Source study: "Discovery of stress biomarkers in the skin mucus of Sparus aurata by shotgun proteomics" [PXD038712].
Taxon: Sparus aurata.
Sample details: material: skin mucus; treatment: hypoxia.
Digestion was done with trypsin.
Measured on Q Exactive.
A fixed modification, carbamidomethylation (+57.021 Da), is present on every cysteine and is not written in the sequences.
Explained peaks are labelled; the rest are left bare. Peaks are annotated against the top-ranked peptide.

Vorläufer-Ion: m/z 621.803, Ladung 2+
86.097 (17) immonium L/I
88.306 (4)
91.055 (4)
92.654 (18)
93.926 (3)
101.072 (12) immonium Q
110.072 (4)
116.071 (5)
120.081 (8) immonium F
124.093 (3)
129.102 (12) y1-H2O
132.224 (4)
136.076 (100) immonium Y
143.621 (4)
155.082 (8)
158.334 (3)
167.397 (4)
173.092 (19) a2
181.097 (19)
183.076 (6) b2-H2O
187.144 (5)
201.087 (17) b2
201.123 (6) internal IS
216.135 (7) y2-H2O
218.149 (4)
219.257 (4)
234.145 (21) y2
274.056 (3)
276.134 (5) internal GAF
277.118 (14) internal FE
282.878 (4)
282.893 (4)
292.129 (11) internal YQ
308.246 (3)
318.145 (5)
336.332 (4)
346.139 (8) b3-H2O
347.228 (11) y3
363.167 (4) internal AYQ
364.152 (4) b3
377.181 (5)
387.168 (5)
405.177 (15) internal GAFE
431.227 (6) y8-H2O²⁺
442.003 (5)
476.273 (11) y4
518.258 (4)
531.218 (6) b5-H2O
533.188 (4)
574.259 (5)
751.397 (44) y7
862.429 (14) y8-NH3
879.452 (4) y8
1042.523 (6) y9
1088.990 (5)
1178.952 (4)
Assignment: EAYQGAFEISK, 0.99
Modified residues: none
Chemical formula: C56H83N13O19
Explained intensity: 71%
Bond coverage: 6 of 10
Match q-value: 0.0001
From protein: Tyrosine 3-monooxygenase/tryptophan 5-monooxygenase activation protein, beta polypeptide like (LOC115567184, A0A671V5M6)
Position in protein: 151-161
Taxon: Sparus aurata
Neutral mass: 1241.591 Da